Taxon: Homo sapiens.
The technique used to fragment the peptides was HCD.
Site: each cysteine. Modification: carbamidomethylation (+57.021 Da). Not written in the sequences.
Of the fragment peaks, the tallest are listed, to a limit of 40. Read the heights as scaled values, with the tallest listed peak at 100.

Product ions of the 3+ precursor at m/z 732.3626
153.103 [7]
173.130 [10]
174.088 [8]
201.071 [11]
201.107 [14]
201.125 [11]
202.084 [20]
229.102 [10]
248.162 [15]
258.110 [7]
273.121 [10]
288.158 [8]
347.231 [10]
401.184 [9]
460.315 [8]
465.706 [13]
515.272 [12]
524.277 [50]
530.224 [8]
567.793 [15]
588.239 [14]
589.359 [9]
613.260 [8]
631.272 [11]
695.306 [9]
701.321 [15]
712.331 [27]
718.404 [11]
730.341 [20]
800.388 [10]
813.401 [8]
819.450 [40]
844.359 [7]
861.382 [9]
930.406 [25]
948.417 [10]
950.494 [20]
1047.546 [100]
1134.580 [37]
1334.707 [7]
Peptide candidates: {"NSAQETVMSLSPMTEEIVTK": "very strong"}
Formula: C91H155N23O35S2
Calculated mass: 2194.0497 Da
Matched intensity: 91%
Backbone bonds with an ion: 17 of 19
Order not shown by the fragments: N1-S2, T19-K20
Fragment ions: 173.130 [TV-CO internal]; 174.088 [a(2)]; 201.107 [PM-CO internal]; 201.125 [TV internal]; 202.084 [b(2)]; 229.102 [PM internal]; 248.162 [y(2)]; 258.110 [QE internal]; 273.121 [b(3)]; 288.158 [SLS internal]; 347.231 [y(3)]; 401.184 [b(4)]; 460.315 [y(4)]; 515.272 [y(9)-H2O++]; 524.277 [y(9)++]; 530.224 [b(5)]; 567.793 [y(10)++]; 588.239 [PMTEE internal]; 589.359 [y(5)]; 613.260 [b(6)-H2O]; 631.272 [b(6)]; 701.321 [PMTEEI internal]; 712.331 [b(7)-H2O]; 718.404 [y(6)]; 730.341 [b(7)]; 819.450 [y(7)]; 844.359 [b(8)-NH3]; 861.382 [b(8)]; 930.406 [b(9)-H2O]; 948.417 [b(9)]; 950.494 [y(8)]; 1047.546 [y(9)]; 1134.580 [y(10)]; 1334.707 [y(12)]